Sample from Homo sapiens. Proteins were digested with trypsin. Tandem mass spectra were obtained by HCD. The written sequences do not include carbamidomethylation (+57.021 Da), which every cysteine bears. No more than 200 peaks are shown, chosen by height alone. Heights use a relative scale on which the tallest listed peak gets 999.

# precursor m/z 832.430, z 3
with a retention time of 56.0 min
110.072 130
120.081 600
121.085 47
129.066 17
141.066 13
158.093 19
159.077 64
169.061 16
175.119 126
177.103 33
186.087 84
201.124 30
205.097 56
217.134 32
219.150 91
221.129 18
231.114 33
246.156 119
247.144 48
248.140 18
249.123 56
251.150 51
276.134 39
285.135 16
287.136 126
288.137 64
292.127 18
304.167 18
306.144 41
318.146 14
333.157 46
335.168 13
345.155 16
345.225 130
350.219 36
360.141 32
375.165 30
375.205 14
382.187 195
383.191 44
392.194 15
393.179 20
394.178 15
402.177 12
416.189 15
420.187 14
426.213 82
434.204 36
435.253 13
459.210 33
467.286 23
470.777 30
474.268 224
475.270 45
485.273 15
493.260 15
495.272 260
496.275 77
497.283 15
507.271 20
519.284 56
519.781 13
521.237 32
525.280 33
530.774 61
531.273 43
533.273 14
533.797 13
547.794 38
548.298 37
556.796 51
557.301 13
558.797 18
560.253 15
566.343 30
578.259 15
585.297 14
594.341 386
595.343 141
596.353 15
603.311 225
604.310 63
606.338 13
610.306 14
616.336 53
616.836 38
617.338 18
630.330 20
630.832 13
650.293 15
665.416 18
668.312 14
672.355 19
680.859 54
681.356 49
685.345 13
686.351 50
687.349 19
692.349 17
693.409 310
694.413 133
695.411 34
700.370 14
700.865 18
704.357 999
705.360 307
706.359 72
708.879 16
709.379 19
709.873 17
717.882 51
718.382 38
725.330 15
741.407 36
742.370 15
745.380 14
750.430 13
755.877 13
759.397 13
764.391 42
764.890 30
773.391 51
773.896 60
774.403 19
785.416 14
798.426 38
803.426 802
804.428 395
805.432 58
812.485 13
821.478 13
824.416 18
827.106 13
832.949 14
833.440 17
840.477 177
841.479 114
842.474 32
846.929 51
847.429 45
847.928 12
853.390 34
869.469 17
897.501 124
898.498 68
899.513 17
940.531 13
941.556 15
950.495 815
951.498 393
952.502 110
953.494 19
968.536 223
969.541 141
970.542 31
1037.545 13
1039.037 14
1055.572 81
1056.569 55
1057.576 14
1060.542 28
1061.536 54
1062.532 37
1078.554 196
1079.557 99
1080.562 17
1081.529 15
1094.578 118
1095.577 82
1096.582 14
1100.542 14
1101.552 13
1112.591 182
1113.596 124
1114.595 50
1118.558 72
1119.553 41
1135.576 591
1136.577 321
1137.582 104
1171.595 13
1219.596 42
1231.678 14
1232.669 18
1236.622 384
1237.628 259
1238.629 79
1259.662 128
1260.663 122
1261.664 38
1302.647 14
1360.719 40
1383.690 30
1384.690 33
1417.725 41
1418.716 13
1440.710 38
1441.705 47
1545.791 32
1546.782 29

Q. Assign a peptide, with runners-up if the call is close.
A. PFHLVVFGASGFTGQFVTEEVAR [very strong, 99%]

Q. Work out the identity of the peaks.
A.
- immonium H, 110.072
- immonium F, 120.081
- immonium F isotope, 121.085
- int. GA, 129.066
- int. AS-H2O, 141.066
- y1-NH3, 158.093
- int. AS, 159.077
- y1, 175.119
- int. FG-CO, 177.103
- int. GQ, 186.087
- int. VT, 201.124
- int. FG, 205.097
- a2, 217.134
- int. VF-CO, 219.150
- int. FT-CO, 221.129
- int. FT-H2O, 231.114
- y2, 246.156
- int. VF, 247.144
- b4^2, 248.140
- int. FT, 249.123
- int. HL, 251.150
- int. QF, 276.134
- int. FH, 285.135
- int. TGQ, 287.136
- int. SGF, 292.127
- int. VFG, 304.167
- int. GFT, 306.144
- int. GQF, 333.157
- y3, 345.225
- int. HLV, 350.219
- int. TEE, 360.141
- int. QFV, 375.205
- b3, 382.187
- b3 isotope, 383.191
- int. SGFT, 393.179
- int. FTGQ, 434.204
- int. VTEE, 459.210
- y4, 474.268
- y4 isotope, 475.270
- b4, 495.272
- b4 isotope, 496.275
- b10-H2O^2, 519.284
- b10-H2O^2 isotope, 519.781
- y9-H2O^2, 530.774
- y9-H2O^2 isotope, 531.273
- b11-H2O^2, 547.794
- b11-H2O^2 isotope, 548.298
- b11^2, 556.796
- b11^2 isotope, 557.301
- a5, 566.343
- y5-H2O, 585.297
- b5, 594.341
- b5 isotope, 595.343
- y5, 603.311
- y5 isotope, 604.310
- y11-NH3^2, 610.306
- b12^2, 630.330
- b12^2 isotope, 630.832
- a6, 665.416
- b13^2, 680.859
- b13^2 isotope, 681.356
- y6-H2O, 686.351
- y6-H2O isotope, 687.349
- y12^2, 692.349
- b6, 693.409
- b6 isotope, 694.413
- b6 2nd isotope, 695.411
- y6, 704.357
- y6 isotope, 705.360
- y6 2nd isotope, 706.359
- b15-H2O^2, 764.391
- b15-H2O^2 isotope, 764.890
- b15^2, 773.391
- b15^2 isotope, 773.896
- b15^2 2nd isotope, 774.403
- y7-H2O, 785.416
- y7, 803.426
- y7 isotope, 804.428
- y7 2nd isotope, 805.432
- a7, 812.485
- b7, 840.477
- b7 isotope, 841.479
- b16^2, 846.929
- b16^2 isotope, 847.429
- b16^2 2nd isotope, 847.928
- b8, 897.501
- b8 isotope, 898.498
- y8, 950.495
- y8 isotope, 951.498
- y8 2nd isotope, 952.502
- b9, 968.536
- b9 isotope, 969.541
- b9 2nd isotope, 970.542
- b10, 1055.572
- b10 isotope, 1056.569
- b10 2nd isotope, 1057.576
- y9-H2O, 1060.542
- y9-NH3, 1061.536
- y9-NH3 isotope, 1062.532
- y9, 1078.554
- y9 isotope, 1079.557
- y9 2nd isotope, 1080.562
- b11-H2O, 1094.578
- b11-H2O isotope, 1095.577
- b11-H2O 2nd isotope, 1096.582
- b11, 1112.591
- b11 isotope, 1113.596
- b11 2nd isotope, 1114.595
- y10-NH3, 1118.558
- y10-NH3 isotope, 1119.553
- y10, 1135.576
- y10 isotope, 1136.577
- y10 2nd isotope, 1137.582
- y11-NH3, 1219.596
- y11, 1236.622
- y11 isotope, 1237.628
- y11 2nd isotope, 1238.629
- b12, 1259.662
- b12 isotope, 1260.663
- b12 2nd isotope, 1261.664
- y12, 1383.690
- y12 isotope, 1384.690
- b14, 1417.725
- b14 isotope, 1418.716
- y13, 1440.710
- y13 isotope, 1441.705
- b15, 1545.791
- b15 isotope, 1546.782

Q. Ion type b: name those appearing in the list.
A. b3, b4, b5, b6, b7, b8, b9, b10, b11, b12, b13, b14, b15 and b16.

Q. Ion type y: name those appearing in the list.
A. y1, y2, y3, y4, y5, y6, y7, y8, y9, y10, y11, y12 and y13.

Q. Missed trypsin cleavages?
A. Count: 0.

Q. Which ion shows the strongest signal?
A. m/z 704.357 is assigned as y6, that is, the last 6 residues (TEEVAR), charge 1+.